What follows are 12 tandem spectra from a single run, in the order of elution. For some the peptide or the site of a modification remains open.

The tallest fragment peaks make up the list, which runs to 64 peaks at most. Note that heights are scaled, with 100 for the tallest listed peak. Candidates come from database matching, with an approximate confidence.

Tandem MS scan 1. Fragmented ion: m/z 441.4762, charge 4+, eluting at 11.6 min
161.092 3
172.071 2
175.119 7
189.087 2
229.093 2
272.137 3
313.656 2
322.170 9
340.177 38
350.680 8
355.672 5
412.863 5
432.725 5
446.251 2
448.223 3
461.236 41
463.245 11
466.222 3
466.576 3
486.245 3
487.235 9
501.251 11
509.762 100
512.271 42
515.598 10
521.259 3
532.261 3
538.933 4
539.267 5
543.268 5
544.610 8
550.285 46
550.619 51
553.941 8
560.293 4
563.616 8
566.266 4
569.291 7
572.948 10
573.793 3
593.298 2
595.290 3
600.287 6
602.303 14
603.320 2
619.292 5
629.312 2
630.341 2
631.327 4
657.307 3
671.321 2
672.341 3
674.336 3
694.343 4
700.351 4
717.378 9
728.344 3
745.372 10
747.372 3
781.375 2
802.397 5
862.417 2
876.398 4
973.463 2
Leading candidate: GGNFR(+28.03)GGAPGNR(+28.03)GGYNR - good, 85%
Mods: dimethylation on R5 and dimethylation on R12; Taxon: Homo sapiens; Neutral mass: 1761.876 Da
Peak identities:
172.07: int. GN
175.12: y1+
229.09: b3+
272.14: y2-NH3+
340.18: y9+++
432.73: y7++
446.25: int. NFR(+28.03)
461.24: y8++
463.25: y13+++
501.25: y9-NH3++
509.76: y9++
512.27: y14+++
543.27: b5-NH3+
550.29: y15+++
550.62: y15+++ isotope
560.29: b5+
566.27: y5+
569.29: y16+++
573.79: y11++
600.29: b6-NH3+
602.30: y12++
657.31: b7-NH3+
674.34: b7+
717.38: a8+
728.34: b8-NH3+
745.37: b8+

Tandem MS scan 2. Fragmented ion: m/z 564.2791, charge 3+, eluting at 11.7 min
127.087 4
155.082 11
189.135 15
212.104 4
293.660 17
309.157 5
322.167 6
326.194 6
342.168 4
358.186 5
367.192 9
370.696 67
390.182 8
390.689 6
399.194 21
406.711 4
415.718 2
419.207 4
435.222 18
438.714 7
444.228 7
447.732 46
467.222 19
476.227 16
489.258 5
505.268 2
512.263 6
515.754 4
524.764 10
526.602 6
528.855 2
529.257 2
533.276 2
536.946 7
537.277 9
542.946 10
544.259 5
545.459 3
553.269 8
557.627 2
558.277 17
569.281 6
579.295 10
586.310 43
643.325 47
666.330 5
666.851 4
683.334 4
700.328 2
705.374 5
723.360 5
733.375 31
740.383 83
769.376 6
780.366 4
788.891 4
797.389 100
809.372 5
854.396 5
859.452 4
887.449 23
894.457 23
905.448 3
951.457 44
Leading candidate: GGPM(+15.99)R(+14.02)GGPGPGPGPYHR(+14.02) - good, 90%
Mods: oxidation on M4, methylation on R5 and methylation on R17; Taxon: Homo sapiens; Neutral mass: 1689.815 Da
Peak identities:
127.09: int. GP-CO
155.08: int. GP
189.14: y1+
212.10: b3+
293.66: y4++
309.16: int. GPGP
322.17: y5++
326.19: y2+
370.70: y6++
390.18: b9-H2O++
390.69: y7-NH3++
399.19: b9++
438.71: b10-H2O++
447.73: y8++
467.22: b11-H2O++
476.23: b11++
489.26: y3+
515.75: b12-H2O++
524.76: y10++
529.26: b5+
542.95: p-CH4SO+++
544.26: b13-H2O++
553.27: b13++
558.28: p-H2O+++
569.28: y4-NH3+
586.31: y4+
643.33: y5+
666.85: y13++
683.33: b15++
723.36: y6-NH3+
733.38: b9-CH4SO+
740.38: y6+
780.37: y7-NH3+
788.89: y15++
887.45: b11-CH4SO+
894.46: y8+
951.46: b11+

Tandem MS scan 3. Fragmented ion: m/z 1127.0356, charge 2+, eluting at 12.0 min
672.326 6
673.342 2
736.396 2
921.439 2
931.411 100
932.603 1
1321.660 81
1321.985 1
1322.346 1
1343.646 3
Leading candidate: none found
Neutral mass: 2252.057 Da

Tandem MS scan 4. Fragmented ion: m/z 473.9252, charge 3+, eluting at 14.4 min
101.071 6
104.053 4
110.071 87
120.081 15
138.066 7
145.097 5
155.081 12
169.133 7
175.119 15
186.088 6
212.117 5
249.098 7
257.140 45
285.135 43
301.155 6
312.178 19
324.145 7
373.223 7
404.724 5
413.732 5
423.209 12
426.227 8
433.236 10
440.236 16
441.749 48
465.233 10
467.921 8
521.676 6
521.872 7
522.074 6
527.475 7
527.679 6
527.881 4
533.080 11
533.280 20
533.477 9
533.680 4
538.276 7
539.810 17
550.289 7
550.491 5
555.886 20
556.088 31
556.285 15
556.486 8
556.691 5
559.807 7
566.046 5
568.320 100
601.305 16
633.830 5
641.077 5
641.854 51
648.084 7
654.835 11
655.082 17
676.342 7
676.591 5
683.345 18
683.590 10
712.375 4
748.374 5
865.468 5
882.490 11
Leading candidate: HFGPVPPSQGR(+28.03)GR - speculative, 30%
Neutral mass: 1418.754 Da
Peak identities:
101.07: imm Q
110.07: imm H
120.08: imm F
155.08: int. GP
175.12: y1+
186.09: int. QG
257.14: a2+
285.14: b2+
324.15: b3-H2O+
433.24: y8-NH3++
441.75: y8++
465.23: b9-H2O++
467.92: p-H2O+++
538.28: b5+
539.81: y10++
559.81: y11-NH3++
568.32: y11++
641.85: y12++
865.47: y8-NH3+
882.49: y8+

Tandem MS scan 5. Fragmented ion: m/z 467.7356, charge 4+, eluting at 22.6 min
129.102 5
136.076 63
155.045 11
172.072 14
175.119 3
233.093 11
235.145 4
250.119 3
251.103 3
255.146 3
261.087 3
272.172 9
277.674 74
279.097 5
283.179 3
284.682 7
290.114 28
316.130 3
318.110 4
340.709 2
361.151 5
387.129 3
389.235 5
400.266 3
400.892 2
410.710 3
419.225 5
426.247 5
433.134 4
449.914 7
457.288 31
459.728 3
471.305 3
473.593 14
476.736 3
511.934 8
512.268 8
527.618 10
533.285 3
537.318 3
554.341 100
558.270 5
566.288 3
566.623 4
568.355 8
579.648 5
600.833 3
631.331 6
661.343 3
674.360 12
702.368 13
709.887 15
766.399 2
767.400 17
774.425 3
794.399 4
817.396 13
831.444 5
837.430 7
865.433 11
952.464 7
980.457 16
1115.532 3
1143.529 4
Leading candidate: GNYDAFR(+28.03)GQGGYPGKPR - good, 85%
Mods: dimethylation on R7; Taxon: Homo sapiens; Neutral mass: 1866.913 Da
Peak identities:
136.08: imm Y
155.05: b2-NH3+
172.07: b2+
175.12: y1+
251.10: int. YD-CO
255.15: y2-NH3+
272.17: y2+
277.67: y5++
279.10: int. YD
283.18: int. PGK
318.11: b3-NH3+
400.27: y3+
400.89: y11+++
433.13: b4-NH3+
449.91: y12+++
457.29: y4+
473.59: y13+++
511.93: y14+++
512.27: y14+++ isotope
537.32: y5-NH3+
554.34: y5+
566.29: y15+++
566.62: y15+++ isotope
600.83: y11++
709.89: y13++
767.40: y14++
774.43: y7+
831.44: y8+

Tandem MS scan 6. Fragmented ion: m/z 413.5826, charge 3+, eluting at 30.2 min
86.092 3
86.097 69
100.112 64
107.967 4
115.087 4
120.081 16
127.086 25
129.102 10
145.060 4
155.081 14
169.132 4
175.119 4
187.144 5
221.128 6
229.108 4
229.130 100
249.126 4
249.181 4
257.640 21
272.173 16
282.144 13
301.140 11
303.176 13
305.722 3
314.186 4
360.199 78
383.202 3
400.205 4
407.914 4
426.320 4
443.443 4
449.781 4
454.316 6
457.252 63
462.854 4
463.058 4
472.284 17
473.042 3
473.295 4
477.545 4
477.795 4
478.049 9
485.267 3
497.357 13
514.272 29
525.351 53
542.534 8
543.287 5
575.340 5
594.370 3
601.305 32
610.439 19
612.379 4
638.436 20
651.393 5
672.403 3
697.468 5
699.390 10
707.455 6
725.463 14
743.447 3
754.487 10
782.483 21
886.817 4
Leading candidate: AAVR(+28.03)VLSGANPR - good, 85%
Mods: dimethylation on R4; Taxon: Homo sapiens; Neutral mass: 1237.726 Da
Peak identities:
86.10: imm L/I
115.09: a2+
145.06: int. SG
175.12: y1+
229.13: y4++
249.13: y5-NH3++
257.64: y5++
272.17: y2+
454.32: int. AVR(+28.03)V
457.25: y4+
497.36: a5+
514.27: y5+
525.35: b5+
601.31: y6+
610.44: a6+
638.44: b6+
697.47: a7+
707.46: b7-H2O+
725.46: b7+
782.48: b8+

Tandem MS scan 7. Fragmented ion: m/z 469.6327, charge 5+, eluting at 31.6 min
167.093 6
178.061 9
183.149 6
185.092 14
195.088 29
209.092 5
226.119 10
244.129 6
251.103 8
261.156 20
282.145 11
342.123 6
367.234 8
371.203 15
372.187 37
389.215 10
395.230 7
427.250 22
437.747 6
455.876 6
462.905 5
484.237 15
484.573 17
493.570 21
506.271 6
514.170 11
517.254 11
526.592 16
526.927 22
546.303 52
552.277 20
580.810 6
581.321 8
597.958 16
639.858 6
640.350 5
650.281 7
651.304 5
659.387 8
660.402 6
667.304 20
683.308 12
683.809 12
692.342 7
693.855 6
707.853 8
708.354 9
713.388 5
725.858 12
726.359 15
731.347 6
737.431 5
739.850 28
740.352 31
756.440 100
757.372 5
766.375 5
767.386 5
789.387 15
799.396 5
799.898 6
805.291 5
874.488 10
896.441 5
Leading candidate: GHM(+15.99)GDFGSIHRPGIVVDYQNK via the M+1 peak - firm, 99%
Mods: oxidation on M3; Taxon: Homo sapiens; Neutral mass: 2343.127 Da (M+1 peak)
Peak identities:
167.09: a2+
195.09: b2+
244.13: y2-NH3+
261.16: y2+
342.12: b3+
367.23: int. PGIV
371.20: y3-H2O+
372.19: y3-NH3+
389.22: y3+
455.88: b13+++
493.57: b14+++
514.17: b5+
526.59: b15+++
526.93: b15+++ isotope
552.28: y4+
597.96: b17+++
650.28: y5-NH3+
667.30: y5+
683.31: b13++
683.81: b13++ isotope
713.39: y12++
731.35: b14-NH3++
739.85: b14++
740.35: b14++ isotope
766.38: y6+
789.39: b15++
805.29: b8+
896.44: b17++

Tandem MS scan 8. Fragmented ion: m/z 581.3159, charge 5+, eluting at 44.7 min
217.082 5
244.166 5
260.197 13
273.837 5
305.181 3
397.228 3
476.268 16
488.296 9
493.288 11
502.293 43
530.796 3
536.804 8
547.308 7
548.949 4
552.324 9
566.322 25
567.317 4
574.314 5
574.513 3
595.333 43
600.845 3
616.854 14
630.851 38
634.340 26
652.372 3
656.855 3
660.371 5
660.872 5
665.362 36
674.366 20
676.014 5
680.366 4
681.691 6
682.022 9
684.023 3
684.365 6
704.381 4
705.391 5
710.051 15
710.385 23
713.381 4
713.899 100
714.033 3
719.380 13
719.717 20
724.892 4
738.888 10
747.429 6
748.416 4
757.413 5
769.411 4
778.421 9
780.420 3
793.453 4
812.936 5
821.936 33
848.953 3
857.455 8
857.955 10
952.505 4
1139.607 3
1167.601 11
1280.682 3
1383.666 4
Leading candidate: GLR(+28.03)GRGPPPSWASEPERPSILSASELK - tentative, 40%; else GLRGR(+28.03)GPPPSWASEPERPSILSASELK - tentative, 40%
The site of the modification is ambiguous.
Taxon: Homo sapiens; Neutral mass: 2901.543 Da
Peak identities, assuming the first:
217.08: int. SE
260.20: y2+
273.84: b8+++
397.23: b11+++
476.27: y4+
493.29: b10-H2O++
502.29: b10++
547.31: y5+
595.33: b11++
600.85: y11++
630.85: b12++
634.34: y6+
656.86: y12-NH3++
674.37: b13++
681.69: b19+++
682.02: b19+++ isotope
705.39: y13-NH3++
713.90: y13++
719.38: b20+++
719.72: b20+++ isotope
738.89: b14++
747.43: y7+
769.41: y14-H2O++
778.42: y14++
812.94: y15-H2O++
821.94: y15++
857.46: y16++
857.96: y16++ isotope

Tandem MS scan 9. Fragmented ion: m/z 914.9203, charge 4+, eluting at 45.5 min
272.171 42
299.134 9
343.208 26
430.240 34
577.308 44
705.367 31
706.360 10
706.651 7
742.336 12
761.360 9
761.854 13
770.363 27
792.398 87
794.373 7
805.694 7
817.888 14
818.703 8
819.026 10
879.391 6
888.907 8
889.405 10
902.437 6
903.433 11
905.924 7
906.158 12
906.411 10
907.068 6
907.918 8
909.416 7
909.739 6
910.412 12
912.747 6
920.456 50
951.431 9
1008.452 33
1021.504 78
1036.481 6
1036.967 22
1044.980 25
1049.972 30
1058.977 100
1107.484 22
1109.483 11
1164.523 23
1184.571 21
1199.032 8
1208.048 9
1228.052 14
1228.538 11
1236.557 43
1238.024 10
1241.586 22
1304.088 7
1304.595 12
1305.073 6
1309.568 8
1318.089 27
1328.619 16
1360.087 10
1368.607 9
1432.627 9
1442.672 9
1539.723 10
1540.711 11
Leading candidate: GP(+15.99)ANGFRGGYDGYRPSFSNTPNSGYTQSQFSAPR - speculative, 15%; else GPANGFRGGYDGYRP(+15.99)SFSNTPNSGYTQSQFSAPR - speculative, 15%
The site of the modification is ambiguous.
Neutral mass: 3655.652 Da
Peak identities, assuming the first:
272.17: y2+
299.13: int. P(+15.99)AN
343.21: y3+
430.24: y4+
577.31: y5+
705.37: y6+
706.65: b20+++
761.36: y14-H2O++
761.85: y14-NH3++
770.36: y14++
792.40: y7+
879.39: b25+++
903.43: y8-NH3+
910.41: p-H2O++++
920.46: y8+
1021.50: y9+
1184.57: y10+
1228.05: b24-H2O++
1228.54: b24-NH3++
1241.59: y11+
1309.57: b25-H2O++
1328.62: y12+
1360.09: b26-H2O++
1442.67: y13+
1539.72: y14+

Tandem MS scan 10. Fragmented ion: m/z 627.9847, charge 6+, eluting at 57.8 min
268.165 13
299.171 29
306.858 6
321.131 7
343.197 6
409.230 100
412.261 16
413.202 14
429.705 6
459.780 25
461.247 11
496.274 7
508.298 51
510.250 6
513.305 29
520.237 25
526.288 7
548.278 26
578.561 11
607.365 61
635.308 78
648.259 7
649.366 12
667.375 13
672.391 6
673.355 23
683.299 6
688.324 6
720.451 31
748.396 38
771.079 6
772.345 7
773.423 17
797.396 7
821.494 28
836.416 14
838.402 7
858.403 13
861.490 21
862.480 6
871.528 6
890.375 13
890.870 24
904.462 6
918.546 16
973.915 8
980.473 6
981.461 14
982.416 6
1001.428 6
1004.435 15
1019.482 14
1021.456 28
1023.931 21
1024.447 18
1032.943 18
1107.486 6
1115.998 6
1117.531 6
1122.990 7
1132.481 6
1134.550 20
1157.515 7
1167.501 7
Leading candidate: GLQLTPGIGGM(+15.99)QQHFFDDEDRTVPSTPTLVVPHR via the M+1 peak - fair, 80%
Neutral mass: 3761.865 Da (M+1 peak)
Peak identities:
268.17: int. PGI
299.17: b3+
306.86: y8+++
343.20: int. QLT
409.23: y3+
412.26: b4+
459.78: y8++
496.27: b5-NH3+
508.30: y4+
513.31: b5+
607.37: y5+
649.37: b7-H2O+
667.38: b7+
720.45: y6+
821.49: y7+
918.55: y8+
1117.53: y30+++

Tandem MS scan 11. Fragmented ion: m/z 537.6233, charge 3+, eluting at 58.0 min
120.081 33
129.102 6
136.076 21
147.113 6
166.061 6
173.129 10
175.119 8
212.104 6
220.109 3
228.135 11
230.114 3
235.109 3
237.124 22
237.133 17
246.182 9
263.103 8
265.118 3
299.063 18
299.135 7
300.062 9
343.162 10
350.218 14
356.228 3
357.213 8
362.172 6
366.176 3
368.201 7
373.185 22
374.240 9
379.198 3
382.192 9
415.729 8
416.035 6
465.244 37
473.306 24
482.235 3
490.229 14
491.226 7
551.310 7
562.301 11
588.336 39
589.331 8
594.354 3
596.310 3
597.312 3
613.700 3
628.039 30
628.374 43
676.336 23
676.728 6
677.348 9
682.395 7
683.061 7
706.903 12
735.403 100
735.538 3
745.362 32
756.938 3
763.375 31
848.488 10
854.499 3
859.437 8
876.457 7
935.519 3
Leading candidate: VHIN(+0.98)PNSLFDVQVK - firm, 99%
Mods: deamidation on N4; Taxon: Oryctolagus cuniculus; Neutral mass: 1609.848 Da
Peak identities:
120.08: imm F
129.10: y1-H2O+
147.11: y1+
212.10: int. PN
228.14: int. VQ
235.11: int. FD-CO
237.13: b2+
246.18: y2+
263.10: int. FD
299.14: int. PNS
343.16: int. DVQ
350.22: b3+
356.23: y3-H2O+
357.21: y3-NH3+
362.17: int. FDV
366.18: int. HIN(+0.98)
368.20: y6++
373.19: b7-H2O++
374.24: y3+
382.19: b7++
465.24: b4+
473.31: y4+
490.23: int. FDVQ
562.30: b5+
588.34: y5+
676.34: b6+
735.40: y6+
745.36: b7-H2O+
763.38: b7+
848.49: y7+
859.44: b8-NH3+
876.46: b8+
935.52: y8+

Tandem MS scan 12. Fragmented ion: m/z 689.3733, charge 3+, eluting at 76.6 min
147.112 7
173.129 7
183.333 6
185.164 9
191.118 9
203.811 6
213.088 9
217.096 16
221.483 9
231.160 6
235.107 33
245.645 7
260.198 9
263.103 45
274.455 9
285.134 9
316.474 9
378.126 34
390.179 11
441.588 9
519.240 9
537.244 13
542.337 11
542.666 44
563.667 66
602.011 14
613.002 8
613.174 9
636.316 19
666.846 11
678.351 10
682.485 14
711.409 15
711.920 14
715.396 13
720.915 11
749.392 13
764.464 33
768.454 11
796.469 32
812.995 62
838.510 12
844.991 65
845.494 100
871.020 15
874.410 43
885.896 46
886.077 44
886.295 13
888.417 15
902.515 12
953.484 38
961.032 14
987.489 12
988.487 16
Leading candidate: FDDPGLMLM(+31.99)GFKPLVLLK - speculative, 30%; else FDDPGLM(+31.99)LMGFKPLVLLK - speculative, 10%
The site of the modification is ambiguous.
Neutral mass: 2065.098 Da
Peak identities, assuming the first:
147.11: y1+
235.11: a2+
260.20: y2+
263.10: b2+
378.13: b3+
563.67: y15+++
602.01: y16+++
682.49: y6+
711.41: y12++
796.47: y14++
844.99: y15++
845.49: y15++ isotope
902.52: y16++

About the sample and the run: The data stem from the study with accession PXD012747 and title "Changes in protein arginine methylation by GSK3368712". The sample comes from Homo sapiens. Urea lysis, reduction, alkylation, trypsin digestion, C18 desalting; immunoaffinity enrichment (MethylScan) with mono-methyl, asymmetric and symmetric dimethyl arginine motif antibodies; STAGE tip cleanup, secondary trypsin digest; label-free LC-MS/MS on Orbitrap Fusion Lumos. Proteolytic enzyme: trypsin. Tandem mass spectra were obtained by HCD.